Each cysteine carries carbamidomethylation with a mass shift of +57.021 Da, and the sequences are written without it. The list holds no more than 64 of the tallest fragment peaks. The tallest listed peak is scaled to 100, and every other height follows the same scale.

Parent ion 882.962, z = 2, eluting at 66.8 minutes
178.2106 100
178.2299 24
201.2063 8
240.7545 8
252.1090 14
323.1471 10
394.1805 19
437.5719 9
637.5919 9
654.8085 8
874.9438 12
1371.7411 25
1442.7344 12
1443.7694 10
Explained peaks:
252.1090 → b2
323.1471 → b3
394.1805 → b4
1371.7411 → y10
Candidates:
1. NHAAPFSK[+114.0429]VLTFYR: 0.60
Neutral mass: 1763.909 Da

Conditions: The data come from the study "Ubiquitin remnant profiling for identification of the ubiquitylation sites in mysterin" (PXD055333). Source species: Homo sapiens. The sample: strain: HEK293T; material: cells; genotype: mysterin wild type overexpression; extract: K-ε-GG ubiquitin remnant peptide enrichment. The peptides come from proteins digested with trypsin. Fragmentation by HCD; spectra measured on Orbitrap Fusion Lumos.